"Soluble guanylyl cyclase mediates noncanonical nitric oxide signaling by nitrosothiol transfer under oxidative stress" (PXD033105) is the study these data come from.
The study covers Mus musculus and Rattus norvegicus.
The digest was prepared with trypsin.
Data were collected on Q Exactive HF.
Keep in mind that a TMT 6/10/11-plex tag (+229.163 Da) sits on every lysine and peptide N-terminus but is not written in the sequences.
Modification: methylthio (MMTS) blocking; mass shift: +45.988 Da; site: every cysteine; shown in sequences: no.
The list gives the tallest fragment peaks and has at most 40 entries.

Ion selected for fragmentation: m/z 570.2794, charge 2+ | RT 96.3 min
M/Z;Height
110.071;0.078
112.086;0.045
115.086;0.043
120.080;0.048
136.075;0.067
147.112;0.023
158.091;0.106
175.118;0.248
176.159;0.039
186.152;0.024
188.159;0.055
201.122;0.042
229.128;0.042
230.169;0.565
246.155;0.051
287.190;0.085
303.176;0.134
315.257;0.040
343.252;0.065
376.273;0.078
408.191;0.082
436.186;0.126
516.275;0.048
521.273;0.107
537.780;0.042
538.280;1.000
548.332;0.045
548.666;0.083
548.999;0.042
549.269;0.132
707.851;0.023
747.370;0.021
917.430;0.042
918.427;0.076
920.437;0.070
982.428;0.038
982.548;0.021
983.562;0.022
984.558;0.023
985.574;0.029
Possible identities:
#1 GCIPTM[Oxidation]AR (confidence 99%)
PTMs: oxidation on M6
Formula: C43[13C]4H83N12[15N]O13S3
Error: -5.0 ppm
Cleavages seen: 6 of 7
Observed mass: 1138.544 Da
Peaks accounted for: 538.280: p-CH4SO++; 230.169: whole tag; 175.118: y1; 549.269: b3; 436.186: b2; 521.273: a3; 158.091: y1-NH3; 287.190: b1; 408.191: a2; 246.155: y2; 112.086: R-NH3 immonium; 229.128: y2-NH3; 747.370: b5